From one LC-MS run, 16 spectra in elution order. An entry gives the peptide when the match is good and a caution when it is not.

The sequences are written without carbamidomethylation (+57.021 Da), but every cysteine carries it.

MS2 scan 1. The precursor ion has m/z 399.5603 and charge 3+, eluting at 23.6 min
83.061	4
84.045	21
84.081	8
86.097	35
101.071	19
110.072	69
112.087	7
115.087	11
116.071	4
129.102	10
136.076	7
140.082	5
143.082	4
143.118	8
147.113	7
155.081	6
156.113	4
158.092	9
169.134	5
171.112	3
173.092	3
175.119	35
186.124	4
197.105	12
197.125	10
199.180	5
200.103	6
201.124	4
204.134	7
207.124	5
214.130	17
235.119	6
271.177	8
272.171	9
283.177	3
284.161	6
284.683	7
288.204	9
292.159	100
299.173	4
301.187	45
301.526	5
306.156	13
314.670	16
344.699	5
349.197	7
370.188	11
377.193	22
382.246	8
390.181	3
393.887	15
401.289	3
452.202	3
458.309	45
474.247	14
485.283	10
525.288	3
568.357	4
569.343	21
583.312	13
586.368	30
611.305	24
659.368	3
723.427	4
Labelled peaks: 175.119 (y1 +R), 288.204 (y2 +L), 401.289 (y3 +L), 458.309 (y4 +G), 586.368 (y5 +Q), 723.427 (y6 +H), 214.130 (b2 +GR), 377.193 (b3 +Y), 474.247 (b4 +P), 611.305 (b5 +H), 306.156 (b5²⁺), 370.188 (b6²⁺ +Q), 158.092 (y1-NH3), 271.177 (y2-NH3), 569.343 (y5-NH3), 197.105 (b2-NH3), 390.181 (b7-NH3²⁺), 349.197 (a3), 583.312 (a5), 393.887 (p-NH3³⁺), 143.118 (int. GL-CO), 171.112 (int. GL), 207.124 (int. PH-CO), 235.119 (int. PH), 299.173 (int. QGL), 84.045 (imm. Q-NH3), 86.097 (imm. L/I), 101.071 (imm. Q), 110.072 (imm. H), 112.087 (imm. R-NH3), 136.076 (imm. Y)
Likeliest peptide: GRYPHQGLLR
ID confidence: almost certain, 99%
Calculated mass: 1195.6574 Da
Bonds covered: 8 of 9
From protein: ABC transporter ATP-binding protein (OGH68_07720, A0ABY6I3F8)

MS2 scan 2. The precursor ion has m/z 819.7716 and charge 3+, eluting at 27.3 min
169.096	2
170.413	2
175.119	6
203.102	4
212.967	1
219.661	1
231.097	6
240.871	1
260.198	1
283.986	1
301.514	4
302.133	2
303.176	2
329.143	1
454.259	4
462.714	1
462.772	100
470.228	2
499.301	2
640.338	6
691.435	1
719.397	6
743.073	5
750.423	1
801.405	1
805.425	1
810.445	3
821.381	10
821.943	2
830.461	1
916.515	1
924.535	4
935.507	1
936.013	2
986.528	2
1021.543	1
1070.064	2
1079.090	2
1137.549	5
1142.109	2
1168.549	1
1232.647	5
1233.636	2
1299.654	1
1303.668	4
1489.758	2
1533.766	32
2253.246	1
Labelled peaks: 175.119 (y1 +R), 303.176 (y2 +Q), 499.301 (y4 +PV), 924.535 (y8), 462.772 (y8²⁺), 830.461 (y16²⁺), 719.397 (y22³⁺), 743.073 (y23³⁺ +A), 231.097 (b2 +TE), 302.133 (b3 +A), 470.228 (b5 +PA), 1533.766 (b17), 1142.109 (b24²⁺), 810.445 (y7-NH3), 454.259 (y8-NH3²⁺), 1021.543 (y9-H2O), 821.943 (y16-NH3²⁺), 935.507 (y19-NH3²⁺), 1070.064 (y22-NH3²⁺), 203.102 (a2), 169.096 (int. AP), 936.013 (y19-NH3²⁺ 13C)
Likeliest peptide: TEAPATGAVPARAPGADPATRPVQR
ID confidence: highly likely, 90%
Calculated mass: 2456.2884 Da
Bonds covered: 8 of 24

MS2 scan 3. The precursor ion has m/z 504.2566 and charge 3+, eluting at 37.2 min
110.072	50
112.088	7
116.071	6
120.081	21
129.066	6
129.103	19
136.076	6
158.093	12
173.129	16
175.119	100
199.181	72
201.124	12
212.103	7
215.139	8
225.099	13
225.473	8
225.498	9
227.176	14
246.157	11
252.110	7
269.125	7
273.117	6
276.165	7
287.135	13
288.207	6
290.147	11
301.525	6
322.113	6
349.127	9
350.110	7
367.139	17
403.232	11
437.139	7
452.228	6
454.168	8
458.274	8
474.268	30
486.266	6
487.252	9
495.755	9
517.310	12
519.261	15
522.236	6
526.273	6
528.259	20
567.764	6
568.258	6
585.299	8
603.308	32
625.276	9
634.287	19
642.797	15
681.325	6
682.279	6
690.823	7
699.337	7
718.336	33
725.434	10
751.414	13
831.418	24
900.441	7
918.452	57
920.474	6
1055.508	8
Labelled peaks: 175.119 (y1 +R), 290.147 (y2 +D), 403.232 (y3 +I), 474.268 (y4 +A), 603.308 (y5 +E), 718.336 (y6 +D), 831.418 (y7 +L), 918.452 (y8 +S), 1055.508 (y9 +H), 528.259 (y9²⁺), 642.797 (y11²⁺ +DN), 699.337 (y12²⁺ +I), 227.176 (b2 +LI), 158.093 (y1-NH3), 273.117 (y2-NH3), 585.299 (y5-H2O), 900.441 (y8-H2O), 519.261 (y9-H2O²⁺), 634.287 (y11-NH3²⁺), 690.823 (y12-NH3²⁺), 199.181 (a2), 173.129 (int. SL-CO), 201.124 (int. SL), 225.099 (int. HS), 252.110 (int. NH), 367.139 (int. DNH), 452.228 (int. NHSL), 454.168 (int. DNHS), 110.072 (imm. H), 112.088 (imm. R-NH3)
Likeliest peptide: LIDNHSLDEAIDR
ID confidence: almost certain, 99%
Calculated mass: 1509.7423 Da
Bonds covered: 11 of 12
From protein: ATP-dependent zinc metalloprotease FtsH (ftsH, A0ABY6I9C2)

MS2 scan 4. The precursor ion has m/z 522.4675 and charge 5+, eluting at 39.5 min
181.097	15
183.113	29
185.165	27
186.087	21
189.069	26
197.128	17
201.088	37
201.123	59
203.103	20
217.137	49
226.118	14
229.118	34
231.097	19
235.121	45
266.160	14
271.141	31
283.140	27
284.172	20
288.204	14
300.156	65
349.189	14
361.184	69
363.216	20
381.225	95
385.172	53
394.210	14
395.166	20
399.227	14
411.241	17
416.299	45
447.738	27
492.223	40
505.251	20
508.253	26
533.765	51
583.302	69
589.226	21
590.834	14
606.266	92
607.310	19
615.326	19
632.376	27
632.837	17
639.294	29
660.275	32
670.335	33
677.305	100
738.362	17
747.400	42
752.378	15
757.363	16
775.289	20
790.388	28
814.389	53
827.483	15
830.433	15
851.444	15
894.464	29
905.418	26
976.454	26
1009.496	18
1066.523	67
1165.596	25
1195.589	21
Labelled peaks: 284.172 (y2 +HK), 381.225 (y3 +P), 583.302 (y5 +AM), 670.335 (y6 +S), 757.363 (y7 +S), 814.389 (y8 +G), 1195.589 (y12), 639.294 (b6), 752.378 (b7 +L), 851.444 (b8 +V), 266.160 (y2-H2O), 363.216 (y3-H2O), 217.137 (a2), 283.140 (int. PGQ), 395.166 (int. AGHE)
Likeliest peptide: LMAGHELVTEGFKPGQVGSSAMPHK
ID confidence: highly likely, 90%
Calculated mass: 2607.2938 Da
Bonds covered: 10 of 24
From protein: Adenylosuccinate lyase (purB, A0ABY6I271)
Probable second peptide in the scan: GMDSPTADIANMGER, charge 3, m/z 522.23; its peaks: 189.069 (b2), 361.184 (y3), 492.223 (y4), 589.226 (b6), 606.266 (y5), 677.305 (y6), 775.289 (b8), 790.388 (y7), 905.418 (y8), 976.454 (y9)

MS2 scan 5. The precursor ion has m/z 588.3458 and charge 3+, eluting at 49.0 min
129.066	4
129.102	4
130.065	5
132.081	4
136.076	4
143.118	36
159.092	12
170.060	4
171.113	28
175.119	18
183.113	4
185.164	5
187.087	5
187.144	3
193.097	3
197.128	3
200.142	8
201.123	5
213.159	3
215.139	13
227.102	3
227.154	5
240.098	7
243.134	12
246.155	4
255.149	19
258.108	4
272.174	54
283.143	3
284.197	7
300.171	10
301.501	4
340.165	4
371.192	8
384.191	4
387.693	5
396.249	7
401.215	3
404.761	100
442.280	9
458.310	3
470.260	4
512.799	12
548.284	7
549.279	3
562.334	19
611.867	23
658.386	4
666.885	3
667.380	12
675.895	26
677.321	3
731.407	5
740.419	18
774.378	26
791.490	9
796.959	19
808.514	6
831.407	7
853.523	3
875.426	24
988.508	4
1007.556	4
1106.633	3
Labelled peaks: 175.119 (y1 +R), 246.155 (y2 +A), 442.280 (y4 +PV), 808.514 (y7 +PLR), 404.761 (y7²⁺), 512.799 (y9²⁺ +TD), 562.334 (y10²⁺ +V), 611.867 (y11²⁺ +V), 675.895 (y12²⁺ +Q), 740.419 (y13²⁺ +E), 796.959 (y14²⁺ +L), 171.113 (b2 +AV), 284.197 (b3 +L), 791.490 (y7-NH3), 396.249 (y7-NH3²⁺), 1007.556 (y9-NH3), 1106.633 (y10-NH3), 666.885 (y12-H2O²⁺), 667.380 (y12-NH3²⁺), 731.407 (y13-H2O²⁺), 143.118 (a2), 183.113 (int. VT-H2O), 185.164 (int. VL-CO), 197.128 (int. PV), 201.123 (int. VT), 213.159 (int. VL), 215.139 (int. LE-CO), 240.098 (int. EQ-H2O), 243.134 (int. LE), 258.108 (int. EQ), 371.192 (int. LEQ), 470.260 (int. VLEQ)
Likeliest peptide: AVLEQVVTDPLRPVAR
ID confidence: almost certain, 99%
Calculated mass: 1762.0101 Da
Bonds covered: 10 of 15

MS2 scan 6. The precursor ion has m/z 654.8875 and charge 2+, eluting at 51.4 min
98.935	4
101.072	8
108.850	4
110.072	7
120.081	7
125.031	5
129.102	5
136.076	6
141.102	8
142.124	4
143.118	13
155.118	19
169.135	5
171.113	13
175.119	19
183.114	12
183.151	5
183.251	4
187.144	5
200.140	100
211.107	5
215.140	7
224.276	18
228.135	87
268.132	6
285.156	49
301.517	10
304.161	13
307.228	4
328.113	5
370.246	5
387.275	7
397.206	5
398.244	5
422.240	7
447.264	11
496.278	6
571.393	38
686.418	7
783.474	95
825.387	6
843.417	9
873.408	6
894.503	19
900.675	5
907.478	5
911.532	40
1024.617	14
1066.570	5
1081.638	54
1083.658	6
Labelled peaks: 175.119 (y1 +R), 387.275 (y3 +VL), 571.393 (y5 +AI), 686.418 (y6 +D), 783.474 (y7 +P), 911.532 (y8 +Q), 1024.617 (y9 +I), 1081.638 (y10 +G), 228.135 (b2 +NI), 285.156 (b3 +G), 398.244 (b4 +I), 370.246 (y3-NH3), 894.503 (y8-NH3), 447.264 (y8-H2O²⁺), 211.107 (b2-NH3), 268.132 (b3-NH3), 200.140 (a2), 143.118 (int. IG-CO), 171.113 (int. IG), 397.206 (int. PDAI), 496.278 (int. PDAIV), 101.072 (imm. Q)
Likeliest peptide: NIGIQPDAIVLR
ID confidence: almost certain, 99%
Calculated mass: 1307.7561 Da
Bonds covered: 8 of 11
From protein: CTP synthase (pyrG, A0ABY6I309)

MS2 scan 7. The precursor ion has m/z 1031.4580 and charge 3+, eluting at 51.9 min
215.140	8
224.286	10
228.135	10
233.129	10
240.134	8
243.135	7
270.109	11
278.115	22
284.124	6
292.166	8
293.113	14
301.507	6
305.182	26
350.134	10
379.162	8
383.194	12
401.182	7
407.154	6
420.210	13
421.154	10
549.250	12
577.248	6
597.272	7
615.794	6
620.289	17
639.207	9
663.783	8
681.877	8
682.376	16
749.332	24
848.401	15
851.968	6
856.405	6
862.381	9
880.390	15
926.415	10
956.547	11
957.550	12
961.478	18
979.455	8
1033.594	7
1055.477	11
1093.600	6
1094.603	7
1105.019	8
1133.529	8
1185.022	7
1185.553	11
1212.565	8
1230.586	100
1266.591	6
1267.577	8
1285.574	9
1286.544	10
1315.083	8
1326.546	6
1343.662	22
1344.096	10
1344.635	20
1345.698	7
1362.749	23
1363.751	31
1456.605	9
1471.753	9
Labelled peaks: 305.182 (y3 +GTK), 420.210 (y4 +D), 549.250 (y5 +E), 620.289 (y6 +A), 749.332 (y7 +E), 848.401 (y8 +V), 961.478 (y9 +L), 1133.529 (y11 +GD), 1230.586 (y12 +P), 615.794 (y12²⁺), 1343.662 (y13 +L), 1471.753 (y14 +K), 1055.477 (y19²⁺), 1105.019 (y20²⁺ +V), 1185.022 (y21²⁺ +C), 1266.591 (y22²⁺ +Y), 1315.083 (y23²⁺ +P), 278.115 (b3 +GGY), 407.154 (b4 +E), 1212.565 (y12-H2O), 379.162 (a4), 270.109 (int. PGD), 284.124 (int. EGP), 292.166 (int. YK), 293.113 (int. YE), 350.134 (int. GYE), 383.194 (int. LPGD), 421.154 (int. PYC)
Likeliest peptide: GGYEGPYCVGCEEYKLPGDLVEAEDGTK
ID confidence: almost certain, 99%
Calculated mass: 3091.3427 Da
Bonds covered: 18 of 27

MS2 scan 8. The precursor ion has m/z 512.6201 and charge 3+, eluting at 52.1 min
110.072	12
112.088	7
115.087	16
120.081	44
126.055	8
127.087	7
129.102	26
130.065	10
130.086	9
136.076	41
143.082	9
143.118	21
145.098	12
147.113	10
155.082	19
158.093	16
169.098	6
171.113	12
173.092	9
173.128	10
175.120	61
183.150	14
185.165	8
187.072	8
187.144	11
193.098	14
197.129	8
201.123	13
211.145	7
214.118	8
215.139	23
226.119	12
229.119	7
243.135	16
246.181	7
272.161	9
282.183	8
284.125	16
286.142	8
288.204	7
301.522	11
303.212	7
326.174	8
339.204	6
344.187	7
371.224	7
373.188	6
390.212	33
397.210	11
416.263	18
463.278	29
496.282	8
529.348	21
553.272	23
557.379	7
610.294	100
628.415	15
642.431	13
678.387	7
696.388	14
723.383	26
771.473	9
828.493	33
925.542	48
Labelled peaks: 175.120 (y1 +R), 390.212 (y4 +GTG), 553.272 (y5 +Y), 610.294 (y6 +G), 723.383 (y7 +I), 243.135 (b2 +LE), 344.187 (b3 +T), 158.093 (y1-NH3), 373.188 (y4-NH3), 326.174 (b3-H2O), 496.282 (b5-H2O), 696.388 (b7-H2O), 215.139 (a2), 272.161 (int. TLG), 112.088 (imm. R-NH3), 136.076 (imm. Y)
Likeliest peptide: LETLGVTVIGYGTGR
ID confidence: almost certain, 99%
Calculated mass: 1534.8355 Da
Bonds covered: 7 of 14

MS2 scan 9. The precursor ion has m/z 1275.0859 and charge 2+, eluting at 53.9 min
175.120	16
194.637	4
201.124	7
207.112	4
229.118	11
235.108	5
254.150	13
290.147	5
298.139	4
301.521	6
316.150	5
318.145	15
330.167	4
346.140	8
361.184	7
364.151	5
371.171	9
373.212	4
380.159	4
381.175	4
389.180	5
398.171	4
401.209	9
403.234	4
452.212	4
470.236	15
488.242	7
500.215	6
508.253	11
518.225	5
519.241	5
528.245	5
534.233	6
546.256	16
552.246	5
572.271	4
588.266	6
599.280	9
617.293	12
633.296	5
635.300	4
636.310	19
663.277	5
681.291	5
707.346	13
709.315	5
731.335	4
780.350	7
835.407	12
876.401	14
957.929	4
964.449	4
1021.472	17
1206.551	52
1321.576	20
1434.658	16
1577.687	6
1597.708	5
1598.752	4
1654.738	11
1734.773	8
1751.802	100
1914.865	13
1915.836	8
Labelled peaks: 175.120 (y1 +R), 290.147 (y2 +D), 361.184 (y3 +A), 508.253 (y4 +F), 636.310 (y6 +GA), 707.346 (y7 +A), 835.407 (y8 +Q), 964.449 (y9 +E), 1021.472 (y10 +G), 1206.551 (y12 +GQ), 1321.576 (y13 +D), 1434.658 (y14 +L), 1597.708 (y15 +Y), 1654.738 (y16 +G), 1751.802 (y17 +P), 876.401 (y17²⁺), 1914.865 (y18 +Y), 957.929 (y18²⁺), 401.209 (b4), 488.242 (b5 +S), 635.300 (b6 +F), 709.315 (y14-NH3²⁺), 1734.773 (y17-NH3), 254.150 (b3-H2O), 617.293 (b6-H2O), 780.350 (b7-H2O), 201.124 (int. TV), 207.112 (int. SF-CO), 229.118 (int. VE), 235.108 (int. SF), 298.139 (int. VES-H2O), 316.150 (int. VES), 318.145 (int. YPG), 330.167 (int. TVE), 346.140 (int. ESF-H2O), 364.151 (int. ESF), 380.159 (int. SFY-H2O), 398.171 (int. SFY), 546.256 (int. PGYLD)
Likeliest peptide: ATVESFYPGYLDGQGEQAGAFADR
ID confidence: almost certain, 99%
Calculated mass: 2548.1506 Da
Bonds covered: 18 of 23

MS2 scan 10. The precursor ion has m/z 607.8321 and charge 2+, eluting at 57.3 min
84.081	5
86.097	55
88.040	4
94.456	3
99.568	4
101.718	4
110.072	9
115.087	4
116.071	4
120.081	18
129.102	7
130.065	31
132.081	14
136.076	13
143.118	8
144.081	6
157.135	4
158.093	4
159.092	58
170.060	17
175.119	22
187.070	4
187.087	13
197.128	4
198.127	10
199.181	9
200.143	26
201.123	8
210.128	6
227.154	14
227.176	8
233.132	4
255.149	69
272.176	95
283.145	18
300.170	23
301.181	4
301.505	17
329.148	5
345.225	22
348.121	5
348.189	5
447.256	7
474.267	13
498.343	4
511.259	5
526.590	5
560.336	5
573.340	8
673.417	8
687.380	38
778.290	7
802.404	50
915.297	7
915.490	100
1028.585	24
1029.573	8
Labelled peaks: 175.119 (y1 +R), 345.225 (y3 +GL), 474.267 (y4 +E), 573.340 (y5 +V), 687.380 (y6 +N), 802.404 (y7 +D), 915.490 (y8 +L), 1028.585 (y9 +L), 300.170 (b2 +WL), 158.093 (y1-NH3), 272.176 (a2), 187.070 (int. EG), 199.181 (int. LL-CO), 227.176 (int. LL), 329.148 (int. DNV), 86.097 (imm. L/I), 88.040 (imm. D), 159.092 (imm. W)
Likeliest peptide: WLLDNVEGLR
ID confidence: almost certain, 99%
Calculated mass: 1213.6455 Da
Bonds covered: 8 of 9
From protein: Glycerol kinase (glpK, A0ABY6I5T2)

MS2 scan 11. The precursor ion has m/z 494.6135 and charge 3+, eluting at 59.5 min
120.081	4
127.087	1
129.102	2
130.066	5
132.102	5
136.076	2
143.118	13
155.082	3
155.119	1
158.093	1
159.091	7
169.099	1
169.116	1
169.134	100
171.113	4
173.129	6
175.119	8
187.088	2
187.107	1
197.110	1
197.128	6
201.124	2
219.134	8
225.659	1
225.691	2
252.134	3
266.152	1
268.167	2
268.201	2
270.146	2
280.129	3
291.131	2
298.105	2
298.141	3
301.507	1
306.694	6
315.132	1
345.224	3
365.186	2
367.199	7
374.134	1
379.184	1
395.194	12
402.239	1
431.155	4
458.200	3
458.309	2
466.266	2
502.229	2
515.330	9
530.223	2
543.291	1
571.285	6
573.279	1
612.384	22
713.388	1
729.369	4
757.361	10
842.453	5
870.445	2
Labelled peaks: 175.119 (y1 +R), 345.224 (y3 +GI), 458.309 (y4 +L), 515.330 (y5 +G), 612.384 (y6 +P), 306.694 (y6²⁺), 458.200 (b4), 571.285 (b5 +L), 757.361 (b6 +W), 379.184 (b6²⁺), 870.445 (b7 +L), 158.093 (y1-NH3), 543.291 (a5), 729.369 (a6), 842.453 (a7), 268.167 (int. LPG), 159.091 (imm. W)
Likeliest peptide: DRGELWLPGLGIR
ID confidence: almost certain, 99%
Calculated mass: 1480.8150 Da
Bonds covered: 8 of 12
From protein: Uncharacterized protein (OGH68_25980, A0ABY6IC49)

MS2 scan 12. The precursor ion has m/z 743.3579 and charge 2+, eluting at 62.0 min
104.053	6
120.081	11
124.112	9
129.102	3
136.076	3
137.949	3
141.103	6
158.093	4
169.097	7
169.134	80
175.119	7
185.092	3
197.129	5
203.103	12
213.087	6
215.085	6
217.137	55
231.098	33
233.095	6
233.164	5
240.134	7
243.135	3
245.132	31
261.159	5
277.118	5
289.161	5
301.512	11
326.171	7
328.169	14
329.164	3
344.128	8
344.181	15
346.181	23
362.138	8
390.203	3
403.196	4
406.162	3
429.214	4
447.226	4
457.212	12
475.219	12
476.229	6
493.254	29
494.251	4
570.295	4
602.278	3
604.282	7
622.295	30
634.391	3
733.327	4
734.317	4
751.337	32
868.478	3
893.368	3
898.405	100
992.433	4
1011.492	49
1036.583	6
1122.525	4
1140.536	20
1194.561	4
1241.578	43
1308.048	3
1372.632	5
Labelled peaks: 175.119 (y1 +R), 289.161 (y3 +GG), 493.254 (y5 +FG), 622.295 (y6 +E), 751.337 (y7 +E), 898.405 (y8 +F), 1011.492 (y9 +L), 1241.578 (y11 +TE), 1372.632 (y12 +M), 245.132 (b2 +LM), 346.181 (b3 +T), 475.219 (b4 +E), 1140.536 (b9), 158.093 (y1-NH3), 476.229 (y5-NH3), 604.282 (y6-H2O), 733.327 (y7-H2O), 734.317 (y7-NH3), 328.169 (b3-H2O), 457.212 (b4-H2O), 570.295 (b5-H2O), 1122.525 (b9-H2O), 217.137 (a2), 447.226 (a4), 203.103 (int. TE-CO), 213.087 (int. TE-H2O), 215.085 (int. MT-H2O), 231.098 (int. TE), 233.095 (int. MT), 233.164 (int. LF-CO), 243.135 (int. EL), 261.159 (int. LF), 277.118 (int. FE), 326.171 (int. TEL-H2O), 344.128 (int. MTE-H2O), 344.181 (int. TEL), 362.138 (int. MTE), 390.203 (int. ELF), 406.162 (int. FEE), 104.053 (imm. M), 120.081 (imm. F)
Likeliest peptide: LMTELFEEFGGGR
ID confidence: about even, 50%
Lower-ranked matches: LMTEIFEEFGGGR (about even, 50%)
The I/L forms fit the peaks equally well.

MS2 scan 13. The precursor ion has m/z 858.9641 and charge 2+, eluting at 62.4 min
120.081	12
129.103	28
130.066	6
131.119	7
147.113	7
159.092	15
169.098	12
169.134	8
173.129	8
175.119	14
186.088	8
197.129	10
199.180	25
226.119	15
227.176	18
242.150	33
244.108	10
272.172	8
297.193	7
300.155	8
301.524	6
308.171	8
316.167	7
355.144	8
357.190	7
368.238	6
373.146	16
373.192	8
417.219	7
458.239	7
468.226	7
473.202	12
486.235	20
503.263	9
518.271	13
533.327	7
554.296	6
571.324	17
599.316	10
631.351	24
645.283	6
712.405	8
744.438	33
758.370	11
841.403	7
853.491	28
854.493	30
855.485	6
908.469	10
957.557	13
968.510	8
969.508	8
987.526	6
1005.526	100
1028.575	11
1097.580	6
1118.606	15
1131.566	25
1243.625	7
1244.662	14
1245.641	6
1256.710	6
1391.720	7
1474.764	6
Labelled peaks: 147.113 (y1 +K), 533.327 (y5), 908.469 (y8 +PYD), 1005.526 (y9 +P), 503.263 (y9²⁺), 1118.606 (y10 +I), 227.176 (b2 +IL), 599.316 (b5 +EGW), 712.405 (b6 +I), 129.103 (y1-H2O), 987.526 (y9-H2O), 199.180 (a2), 571.324 (a5), 300.155 (int. LEG), 357.190 (int. GWI), 473.202 (int. PPYD), 486.235 (int. LEGW), 645.283 (int. PPYDAT), 159.092 (imm. W)
Likeliest peptide: ILEGWIPPYDATLTK
ID confidence: about even, 45%
Lower-ranked matches: ILEGWLPPYDATLTK (about even, 45%)
The I/L forms fit the peaks equally well.

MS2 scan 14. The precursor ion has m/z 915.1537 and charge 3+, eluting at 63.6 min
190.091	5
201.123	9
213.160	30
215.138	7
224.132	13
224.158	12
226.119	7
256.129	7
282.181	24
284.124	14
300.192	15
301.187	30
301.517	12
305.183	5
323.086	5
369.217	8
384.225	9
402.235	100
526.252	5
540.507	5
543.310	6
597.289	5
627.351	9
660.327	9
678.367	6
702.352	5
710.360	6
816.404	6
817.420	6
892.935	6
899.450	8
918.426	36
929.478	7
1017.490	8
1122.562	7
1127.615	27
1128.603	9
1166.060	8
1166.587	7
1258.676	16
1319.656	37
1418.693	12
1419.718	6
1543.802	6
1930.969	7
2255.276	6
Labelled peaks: 305.183 (y3 +GTK), 402.235 (y4 +P), 1319.656 (y12), 660.327 (y12²⁺), 1122.562 (y21²⁺), 213.160 (b2 +VL), 300.192 (b3 +S), 384.225 (y4-H2O), 282.181 (b3-H2O), 201.123 (int. LS), 256.129 (int. PGT)
Likeliest peptide: VLSLSGLDEIGQIVPGKDEIYDPGTK
ID confidence: highly likely, 90%
Calculated mass: 2742.4327 Da
Bonds covered: 6 of 25

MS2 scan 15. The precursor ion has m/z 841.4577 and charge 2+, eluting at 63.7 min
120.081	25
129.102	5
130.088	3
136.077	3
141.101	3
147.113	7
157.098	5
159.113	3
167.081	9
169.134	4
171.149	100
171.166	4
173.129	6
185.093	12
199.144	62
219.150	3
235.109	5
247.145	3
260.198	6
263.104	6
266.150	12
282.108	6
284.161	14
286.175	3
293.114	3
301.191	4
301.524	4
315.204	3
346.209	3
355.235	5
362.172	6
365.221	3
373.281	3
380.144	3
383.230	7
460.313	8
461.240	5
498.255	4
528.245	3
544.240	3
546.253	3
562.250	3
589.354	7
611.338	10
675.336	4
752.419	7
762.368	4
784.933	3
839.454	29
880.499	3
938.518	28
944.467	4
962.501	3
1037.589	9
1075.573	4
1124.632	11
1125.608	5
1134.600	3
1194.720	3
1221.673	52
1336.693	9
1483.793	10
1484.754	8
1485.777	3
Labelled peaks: 147.113 (y1 +K), 260.198 (y2 +L), 373.281 (y3 +L), 460.313 (y4 +S), 589.354 (y5 +E), 752.419 (y6 +Y), 839.454 (y7 +S), 938.518 (y8 +V), 1037.589 (y9 +V), 1124.632 (y10 +S), 1221.673 (y11 +P), 611.338 (y11²⁺), 1336.693 (y12 +D), 199.144 (b2 +VV), 346.209 (b3 +F), 461.240 (b4 +D), 129.102 (y1-H2O), 130.088 (y1-NH3), 171.149 (a2), 157.098 (int. PS-CO), 167.081 (int. PS-H2O), 185.093 (int. PS), 219.150 (int. VF-CO), 235.109 (int. FD-CO), 247.145 (int. VF), 263.104 (int. FD), 266.150 (int. PSV-H2O), 284.161 (int. PSV), 286.175 (int. SVV), 293.114 (int. YE), 362.172 (int. VFD), 380.144 (int. SYE), 383.230 (int. PSVV), 120.081 (imm. F), 136.077 (imm. Y)
Likeliest peptide: VVFDPSVVSYESLLK
ID confidence: almost certain, 99%
Calculated mass: 1680.8974 Da
Bonds covered: 13 of 14
From protein: Peptide methionine sulfoxide reductase MsrA (msrA, A0ABY6IAP6)

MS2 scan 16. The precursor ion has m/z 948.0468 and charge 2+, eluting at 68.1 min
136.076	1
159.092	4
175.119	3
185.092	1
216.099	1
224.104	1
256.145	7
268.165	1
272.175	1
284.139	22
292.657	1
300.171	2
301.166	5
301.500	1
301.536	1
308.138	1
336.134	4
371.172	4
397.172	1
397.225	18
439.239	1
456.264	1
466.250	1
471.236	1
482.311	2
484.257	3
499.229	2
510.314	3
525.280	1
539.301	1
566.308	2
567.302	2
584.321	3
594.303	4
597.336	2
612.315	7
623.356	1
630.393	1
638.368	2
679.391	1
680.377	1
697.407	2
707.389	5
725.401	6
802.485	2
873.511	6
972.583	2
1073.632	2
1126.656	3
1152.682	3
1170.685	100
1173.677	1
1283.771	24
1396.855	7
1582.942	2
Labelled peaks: 175.119 (y1 +R), 630.393 (y6), 802.485 (y8 +TA), 873.511 (y9 +A), 972.583 (y10 +V), 1073.632 (y11 +T), 1170.685 (y12 +P), 1283.771 (y13 +L), 1396.855 (y14 +L), 1582.942 (y15 +W), 216.099 (b3 +GAS), 499.229 (b5 +PW), 612.315 (b6 +L), 725.401 (b7 +L), 1152.682 (y12-H2O), 594.303 (b6-H2O), 707.389 (b7-H2O), 471.236 (a5), 584.321 (a6), 697.407 (a7), 185.092 (int. SP), 256.145 (int. PW-CO), 272.175 (int. WL-CO), 284.139 (int. PW), 300.171 (int. WL), 371.172 (int. SPW), 397.225 (int. PWL), 484.257 (int. SPWL), 159.092 (imm. W)
Likeliest peptide: GASPWLLPTVATAALSLAR
ID confidence: almost certain, 99%
Calculated mass: 1894.0676 Da
Bonds covered: 11 of 18
From protein: Phosphatidylserine decarboxylase proenzyme (psd, A0ABY6II08)

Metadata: Source organism: Streptomyces peucetius subsp. caesius. Enzymatic digestion was performed using trypsin. Peptides were fragmented with HCD and the spectra were recorded on Q Exactive HF.